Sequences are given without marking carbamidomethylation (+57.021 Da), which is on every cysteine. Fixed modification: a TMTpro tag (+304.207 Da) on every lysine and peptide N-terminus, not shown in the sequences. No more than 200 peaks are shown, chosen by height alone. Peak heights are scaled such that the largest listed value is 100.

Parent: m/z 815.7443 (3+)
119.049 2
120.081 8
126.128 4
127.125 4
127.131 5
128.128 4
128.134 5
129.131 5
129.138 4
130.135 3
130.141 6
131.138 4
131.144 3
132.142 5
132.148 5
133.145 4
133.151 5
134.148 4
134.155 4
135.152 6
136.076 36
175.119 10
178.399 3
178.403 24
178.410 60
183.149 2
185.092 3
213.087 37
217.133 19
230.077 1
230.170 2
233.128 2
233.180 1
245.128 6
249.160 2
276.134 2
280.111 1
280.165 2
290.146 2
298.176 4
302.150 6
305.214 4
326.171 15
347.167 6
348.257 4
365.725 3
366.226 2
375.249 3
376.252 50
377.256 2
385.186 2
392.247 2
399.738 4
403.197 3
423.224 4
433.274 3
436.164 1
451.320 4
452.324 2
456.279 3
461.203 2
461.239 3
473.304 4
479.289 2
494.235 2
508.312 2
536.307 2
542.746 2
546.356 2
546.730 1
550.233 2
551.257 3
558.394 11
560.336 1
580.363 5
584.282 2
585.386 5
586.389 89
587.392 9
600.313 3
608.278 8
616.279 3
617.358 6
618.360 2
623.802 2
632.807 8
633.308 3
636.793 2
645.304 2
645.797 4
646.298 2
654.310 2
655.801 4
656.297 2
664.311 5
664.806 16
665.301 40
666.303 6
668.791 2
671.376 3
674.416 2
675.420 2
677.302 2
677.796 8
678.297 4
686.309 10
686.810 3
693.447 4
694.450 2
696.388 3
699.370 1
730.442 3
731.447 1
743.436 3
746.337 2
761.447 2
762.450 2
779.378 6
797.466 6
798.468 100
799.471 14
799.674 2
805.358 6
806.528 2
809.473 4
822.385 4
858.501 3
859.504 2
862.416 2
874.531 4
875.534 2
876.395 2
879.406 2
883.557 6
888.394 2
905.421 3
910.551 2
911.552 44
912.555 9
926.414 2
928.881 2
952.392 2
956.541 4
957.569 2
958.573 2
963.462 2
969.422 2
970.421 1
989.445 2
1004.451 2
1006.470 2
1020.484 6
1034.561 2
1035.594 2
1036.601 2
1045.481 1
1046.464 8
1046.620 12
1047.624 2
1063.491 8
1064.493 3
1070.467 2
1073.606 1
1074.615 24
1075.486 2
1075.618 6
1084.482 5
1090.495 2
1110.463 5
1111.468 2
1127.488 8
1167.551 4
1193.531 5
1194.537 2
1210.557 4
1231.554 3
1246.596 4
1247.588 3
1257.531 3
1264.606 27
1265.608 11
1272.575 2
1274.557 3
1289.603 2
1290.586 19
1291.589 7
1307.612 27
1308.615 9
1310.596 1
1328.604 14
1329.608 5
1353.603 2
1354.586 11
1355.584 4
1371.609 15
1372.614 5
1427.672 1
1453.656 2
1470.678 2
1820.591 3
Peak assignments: 175.119 [y1 +R], 290.146 [y2 +D], 347.167 [y3 +G], 494.235 [y4 +F], 551.257 [y5 +G], 276.134 [y5++], 608.278 [y6 +G], 665.301 [y7 +G], 822.385 [y8 +R(cit)], 969.422 [y9 +M(ox)], 1070.467 [y10 +T], 1127.488 [y11 +G], 1274.557 [y12 +F], 1371.609 [y13 +P], 686.309 [y13++], 376.252 [b1 +A], 473.304 [b2 +P], 586.389 [b3 +L], 798.468 [b5 +PD], 911.552 [b6 +L], 1074.615 [b7 +Y], 805.358 [y8-NH3], 905.421 [y9-CH4SO], 952.392 [y9-NH3], 1006.470 [y10-CH4SO], 1063.491 [y11-CH4SO], 1110.463 [y11-NH3], 1210.557 [y12-CH4SO], 1257.531 [y12-NH3], 1307.612 [y13-CH4SO], 1353.603 [y13-H2O], 1354.586 [y13-NH3], 654.310 [y13-CH4SO++], 677.302 [y13-H2O++], 677.796 [y13-NH3++], 1470.678 [y14-CH4SO], 348.257 [a1], 558.394 [a3], 883.557 [a6], 1046.620 [a7], 185.092 [PD-CO internal], 213.087 [PD internal], 217.133 [PF-CO internal], 245.128 [PF internal], 302.150 [PFG internal], 326.171 [LPD internal], 403.197 [PFGT internal], 423.224 [PLPD internal], 536.307 [PLPDL internal], 550.233 [PFGTM(ox) internal], 699.370 [PLPDLY internal], 120.081 [immonium F], 136.076 [immonium Y], 305.214 [intact tag], 126.128 [reporter], 127.125 [reporter], 127.131 [reporter], 128.128 [reporter], 128.134 [reporter], 129.131 [reporter], 129.138 [reporter], 130.135 [reporter], 130.141 [reporter], 131.138 [reporter], 131.144 [reporter], 132.142 [reporter], 132.148 [reporter], 133.145 [reporter], 133.151 [reporter], 134.148 [reporter], 134.155 [reporter], 135.152 [reporter], 377.256 [b1 M+1], 587.392 [b3 M+1], 666.303 [y7 M+1], 678.297 [y13-NH3++ M+1], 686.810 [y13++ M+1], 799.471 [b5 M+1], 912.555 [b6 M+1], 970.421 [y9 M+1], 1047.624 [a7 M+1], 1064.493 [y11-CH4SO M+1], 1075.618 [b7 M+1], 1111.468 [y11-NH3 M+1], 1308.615 [y13-CH4SO M+1], 1355.584 [y13-NH3 M+1], 1372.614 [y13 M+1]
Assignment: APLPDLYPFGTM(ox)R(cit)GGGFGDR (prob. 90%)
Mods: oxidation on M12 and citrullination on R13 | Precursor mass error: -0.3 ppm | Bond coverage: 18 of 19 | Protein match: Probable ATP-dependent RNA helicase DDX17 (DDX17, Q92841) | Taxon: Homo sapiens | Order not fixed by the main ion series: P4-D5

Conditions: The sample was taken from Homo sapiens. Protein cleavage by trypsin. Mass spectrometer Orbitrap Fusion Lumos, fragmentation HCD.